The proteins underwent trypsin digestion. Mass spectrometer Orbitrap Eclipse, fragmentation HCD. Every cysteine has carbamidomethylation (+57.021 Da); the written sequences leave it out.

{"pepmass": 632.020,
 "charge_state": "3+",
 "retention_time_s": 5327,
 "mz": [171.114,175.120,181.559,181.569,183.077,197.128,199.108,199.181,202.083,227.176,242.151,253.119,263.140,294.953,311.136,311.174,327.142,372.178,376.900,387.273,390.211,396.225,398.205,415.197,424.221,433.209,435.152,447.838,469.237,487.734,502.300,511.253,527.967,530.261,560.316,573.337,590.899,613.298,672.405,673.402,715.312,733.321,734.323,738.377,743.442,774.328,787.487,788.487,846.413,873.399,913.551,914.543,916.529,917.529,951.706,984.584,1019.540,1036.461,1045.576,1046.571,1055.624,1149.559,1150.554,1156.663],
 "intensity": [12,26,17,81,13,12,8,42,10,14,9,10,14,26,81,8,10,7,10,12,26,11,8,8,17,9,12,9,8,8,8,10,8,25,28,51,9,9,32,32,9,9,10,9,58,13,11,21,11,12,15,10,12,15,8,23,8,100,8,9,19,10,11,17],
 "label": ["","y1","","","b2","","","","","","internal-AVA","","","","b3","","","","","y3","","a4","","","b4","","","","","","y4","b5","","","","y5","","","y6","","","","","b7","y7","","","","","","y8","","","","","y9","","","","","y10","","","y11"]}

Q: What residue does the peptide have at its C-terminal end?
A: Arginine, written R.

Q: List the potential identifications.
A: (pyro)-QAQISNITAAK(ac)AVADVIR (confidence 99%)

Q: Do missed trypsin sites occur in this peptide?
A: Missed cleavages: none.